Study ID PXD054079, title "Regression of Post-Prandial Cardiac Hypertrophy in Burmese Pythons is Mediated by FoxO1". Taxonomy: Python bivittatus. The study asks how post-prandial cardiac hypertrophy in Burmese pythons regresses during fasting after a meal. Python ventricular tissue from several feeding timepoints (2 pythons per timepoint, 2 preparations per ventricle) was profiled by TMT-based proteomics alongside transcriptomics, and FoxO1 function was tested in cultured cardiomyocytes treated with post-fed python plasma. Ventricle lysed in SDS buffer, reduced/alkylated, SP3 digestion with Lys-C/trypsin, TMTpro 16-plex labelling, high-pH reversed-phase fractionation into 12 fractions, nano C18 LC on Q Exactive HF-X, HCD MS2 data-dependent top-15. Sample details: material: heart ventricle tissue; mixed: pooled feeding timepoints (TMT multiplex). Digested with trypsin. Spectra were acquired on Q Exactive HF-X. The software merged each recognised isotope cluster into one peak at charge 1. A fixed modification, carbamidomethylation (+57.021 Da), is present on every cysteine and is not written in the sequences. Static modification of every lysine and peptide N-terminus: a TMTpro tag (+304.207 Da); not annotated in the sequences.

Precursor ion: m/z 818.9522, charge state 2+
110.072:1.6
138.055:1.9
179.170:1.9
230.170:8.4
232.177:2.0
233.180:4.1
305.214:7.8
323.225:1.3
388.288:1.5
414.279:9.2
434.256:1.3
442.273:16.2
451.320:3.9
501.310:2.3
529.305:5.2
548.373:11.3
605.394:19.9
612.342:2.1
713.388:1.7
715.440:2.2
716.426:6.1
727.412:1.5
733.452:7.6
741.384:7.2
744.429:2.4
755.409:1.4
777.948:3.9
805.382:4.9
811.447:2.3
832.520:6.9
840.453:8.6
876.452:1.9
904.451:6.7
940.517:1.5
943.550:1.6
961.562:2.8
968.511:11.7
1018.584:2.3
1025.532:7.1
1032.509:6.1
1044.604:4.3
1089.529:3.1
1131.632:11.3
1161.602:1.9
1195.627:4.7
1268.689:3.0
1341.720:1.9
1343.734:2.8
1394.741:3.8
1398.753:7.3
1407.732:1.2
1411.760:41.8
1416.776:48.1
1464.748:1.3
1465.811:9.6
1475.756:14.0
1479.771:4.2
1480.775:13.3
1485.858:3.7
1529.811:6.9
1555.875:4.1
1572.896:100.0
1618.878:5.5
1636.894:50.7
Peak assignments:
- y1 +K, 451.320
- y2 +P, 548.373
- y3 +G, 605.394
- y4 +Q, 733.452
- y5 +V, 832.520
- y6 +E, 961.562
- y8 +SM[Oxidation], 1195.627
- b1 +H, 442.273
- b2 +S, 529.305
- b4 +M[Oxidation]E, 805.382
- b5 +V, 904.451
- b6 +Q, 1032.509
- b7 +G, 1089.529
- y4-H2O, 715.440
- y4-NH3, 716.426
- y6-H2O, 943.550
- y7-CH4SO, 1044.604
- y8-CH4SO, 1131.632
- b3-CH4SO, 612.342
- b4-CH4SO, 741.384
- b5-CH4SO, 840.453
- b6-CH4SO, 968.511
- b7-CH4SO, 1025.532
- a1, 414.279
- a2, 501.310
- a5, 876.452
- precursor, 1636.894
- Imm-H, 110.072
- intact tag, 305.214
Likeliest peptide: HSM[Oxidation]EVQGPK
Confidence in the match: confident
Close rivals: none close
PTMs: oxidation on M3
Precursor error: -0.1 ppm
Bond coverage: 8 of 8
Protein: Obscurin-like protein 1 (OBSL1, A0A9F2R4A6)
Protein positions: 2229-2237
Organism: Python bivittatus